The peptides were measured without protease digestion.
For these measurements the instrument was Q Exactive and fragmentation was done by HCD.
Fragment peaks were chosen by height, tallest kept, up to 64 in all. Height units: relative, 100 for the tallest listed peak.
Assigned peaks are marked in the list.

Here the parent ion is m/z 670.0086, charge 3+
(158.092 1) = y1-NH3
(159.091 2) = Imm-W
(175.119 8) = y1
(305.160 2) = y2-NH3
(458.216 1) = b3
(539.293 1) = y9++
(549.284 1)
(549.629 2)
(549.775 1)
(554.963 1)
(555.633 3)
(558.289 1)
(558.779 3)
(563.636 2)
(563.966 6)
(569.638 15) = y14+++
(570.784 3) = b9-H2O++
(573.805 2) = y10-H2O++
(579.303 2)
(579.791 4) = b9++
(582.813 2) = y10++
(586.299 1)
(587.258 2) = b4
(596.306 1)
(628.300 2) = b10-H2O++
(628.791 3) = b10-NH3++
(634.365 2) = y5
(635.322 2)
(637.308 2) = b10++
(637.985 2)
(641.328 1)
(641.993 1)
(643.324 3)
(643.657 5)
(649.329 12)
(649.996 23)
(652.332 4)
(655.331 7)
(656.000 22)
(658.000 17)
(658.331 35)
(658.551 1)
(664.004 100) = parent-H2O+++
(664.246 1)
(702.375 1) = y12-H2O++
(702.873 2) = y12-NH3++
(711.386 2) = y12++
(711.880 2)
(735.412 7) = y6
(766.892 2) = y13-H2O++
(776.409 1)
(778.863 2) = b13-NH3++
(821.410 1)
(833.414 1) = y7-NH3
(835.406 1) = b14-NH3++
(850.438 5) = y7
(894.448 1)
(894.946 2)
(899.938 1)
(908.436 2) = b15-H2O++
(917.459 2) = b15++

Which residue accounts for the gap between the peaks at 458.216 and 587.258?
Difference 129.042, in line with glutamate (E) (residue mass 129.043).

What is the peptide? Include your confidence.
WDRETRSARDTAQIFR 0.99